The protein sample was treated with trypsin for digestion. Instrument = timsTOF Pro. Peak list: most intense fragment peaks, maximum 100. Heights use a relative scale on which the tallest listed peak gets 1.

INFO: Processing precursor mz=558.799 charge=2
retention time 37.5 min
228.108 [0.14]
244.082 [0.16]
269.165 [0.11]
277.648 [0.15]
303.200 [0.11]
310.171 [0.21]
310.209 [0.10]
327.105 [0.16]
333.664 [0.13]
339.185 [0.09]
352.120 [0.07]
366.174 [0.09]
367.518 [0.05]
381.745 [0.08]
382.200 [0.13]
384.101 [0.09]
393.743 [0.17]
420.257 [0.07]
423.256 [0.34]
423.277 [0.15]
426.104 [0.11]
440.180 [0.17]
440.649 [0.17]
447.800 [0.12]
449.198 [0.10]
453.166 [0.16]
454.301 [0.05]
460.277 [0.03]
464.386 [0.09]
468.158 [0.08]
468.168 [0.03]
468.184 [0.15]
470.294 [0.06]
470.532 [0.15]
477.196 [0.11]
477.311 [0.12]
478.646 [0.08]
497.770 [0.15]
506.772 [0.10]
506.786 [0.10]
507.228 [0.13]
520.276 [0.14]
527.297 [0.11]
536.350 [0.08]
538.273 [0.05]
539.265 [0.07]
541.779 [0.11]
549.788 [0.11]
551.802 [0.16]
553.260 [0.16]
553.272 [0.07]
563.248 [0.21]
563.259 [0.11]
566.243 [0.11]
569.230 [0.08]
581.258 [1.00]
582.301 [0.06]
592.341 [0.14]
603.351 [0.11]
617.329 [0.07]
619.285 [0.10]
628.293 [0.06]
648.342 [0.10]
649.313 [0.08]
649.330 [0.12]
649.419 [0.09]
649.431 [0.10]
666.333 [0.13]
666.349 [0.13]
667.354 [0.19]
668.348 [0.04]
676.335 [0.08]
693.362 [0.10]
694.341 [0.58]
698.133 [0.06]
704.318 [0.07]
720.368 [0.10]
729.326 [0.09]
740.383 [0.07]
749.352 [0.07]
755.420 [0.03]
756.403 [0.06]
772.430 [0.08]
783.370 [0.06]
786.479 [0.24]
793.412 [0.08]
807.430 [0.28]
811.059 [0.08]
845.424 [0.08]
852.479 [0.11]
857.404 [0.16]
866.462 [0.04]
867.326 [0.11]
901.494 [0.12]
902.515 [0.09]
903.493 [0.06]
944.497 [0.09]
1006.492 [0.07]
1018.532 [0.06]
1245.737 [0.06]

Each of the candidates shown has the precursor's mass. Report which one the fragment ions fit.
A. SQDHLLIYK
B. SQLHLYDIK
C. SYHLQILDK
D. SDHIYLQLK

Answer: A
Compare the matched b and y ions: 10 for A, 1 for B, 0 for C and 1 for D.

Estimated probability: 98%
Annotation:
- 310.171: y2
- 366.174: internal DHL
- 393.743: y6++
- 423.256: y3
- 468.184: b4
- 477.311: internal HLLI
- 506.772: y8-NH3++
- 536.350: y4
- 549.788: p-H2O++
- 553.272: a5
- 563.259: b5-H2O
- 581.258: b5
- 649.431: y5
- 666.349: a6
- 676.335: b6-H2O
- 694.341: b6
- 786.479: y6
- 807.430: b7
- 901.494: y7